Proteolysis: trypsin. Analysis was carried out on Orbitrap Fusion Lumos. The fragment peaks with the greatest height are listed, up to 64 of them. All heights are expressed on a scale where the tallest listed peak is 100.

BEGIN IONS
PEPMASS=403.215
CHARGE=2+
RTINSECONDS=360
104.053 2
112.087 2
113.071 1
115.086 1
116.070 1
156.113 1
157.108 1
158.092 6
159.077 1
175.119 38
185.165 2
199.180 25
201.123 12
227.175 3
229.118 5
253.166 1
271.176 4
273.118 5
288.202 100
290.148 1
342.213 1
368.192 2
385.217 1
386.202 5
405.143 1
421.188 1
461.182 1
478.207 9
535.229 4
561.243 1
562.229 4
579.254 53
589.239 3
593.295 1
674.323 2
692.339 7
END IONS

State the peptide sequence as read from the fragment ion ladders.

Charge 2+ and m/z 403.215 put the neutral mass of the precursor at 804.415 Da.

Reading the y ions from the C-terminus, with water plus a proton (19.018) as the start:
y1 175.119: +156.101 = R
y2 290.148: +115.029 = D
y3 421.188: +131.040 = M
y4 478.207: +57.019 = G
y5 579.254: +101.047 = T
y6 692.339: +113.085 = L/I
The last y ion falls 113.08 short of MH+, which corresponds to L/I

The peptide comes out as LITGMDR, calculated mass 804.416 Da. The steps do not tell L from I, so the letters chosen there are not shown by the ladders.

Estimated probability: 99%
Labelled peaks: 104.053 is imm M | 112.087 is imm R-NH3 | 157.108 is y1-H2O+ | 158.092 is y1-NH3+ | 159.077 is TG internal | 175.119 is y1+ | 199.180 is a2+ | 227.175 is b2+ | 273.118 is y2-NH3+ | 290.148 is y2+ | 405.143 is TGMD internal | 421.188 is y3+ | 461.182 is y4-NH3+ | 478.207 is y4+ | 561.243 is y5-H2O+ | 562.229 is y5-NH3+ | 579.254 is y5+ | 674.323 is y6-H2O+ | 692.339 is y6+